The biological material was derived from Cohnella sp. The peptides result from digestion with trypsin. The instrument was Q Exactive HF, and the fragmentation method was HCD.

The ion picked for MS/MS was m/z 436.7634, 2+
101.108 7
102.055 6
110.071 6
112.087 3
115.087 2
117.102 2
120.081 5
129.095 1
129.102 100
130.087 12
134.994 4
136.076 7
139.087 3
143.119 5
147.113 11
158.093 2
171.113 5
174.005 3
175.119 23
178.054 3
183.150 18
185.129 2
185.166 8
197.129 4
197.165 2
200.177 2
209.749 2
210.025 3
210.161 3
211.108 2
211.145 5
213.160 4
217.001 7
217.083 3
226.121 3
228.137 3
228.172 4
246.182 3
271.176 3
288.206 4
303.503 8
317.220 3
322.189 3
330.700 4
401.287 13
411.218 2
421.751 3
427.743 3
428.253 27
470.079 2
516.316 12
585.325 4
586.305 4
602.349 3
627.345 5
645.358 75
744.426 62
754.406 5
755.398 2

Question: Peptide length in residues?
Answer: 7 residues.

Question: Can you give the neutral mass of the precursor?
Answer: That works out to 871.512 Da: (m/z − 1.00728) × 2.

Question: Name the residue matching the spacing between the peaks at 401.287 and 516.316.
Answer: Spacing 115.029 -> aspartate (D), residue mass 115.027.

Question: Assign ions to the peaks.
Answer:
mz,ion
101.108,a(1)
102.055,immonium E
112.087,immonium R-NH3
158.093,y(1)-NH3
175.119,y(1)
200.177,a(2)
210.161,b(2)-H2O
211.145,b(2)-NH3
228.172,b(2)
271.176,y(2)-NH3
288.206,y(2)
401.287,y(3)
428.253,precursor-NH3(2+)
516.316,y(4)
585.325,b(5)
627.345,y(5)-H2O
645.358,y(5)
744.426,y(6)

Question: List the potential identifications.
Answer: KVEDIIR
Certainty: 0.99

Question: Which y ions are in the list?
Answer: y1, y2, y3, y4, y5 and y6.

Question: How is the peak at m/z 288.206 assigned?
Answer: Assignment for m/z 288.206: y(2), i.e. the last 2 residues (IR), charge 1+.

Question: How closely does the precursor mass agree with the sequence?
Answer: Computed m/z 436.7636, giving -0.5 ppm error.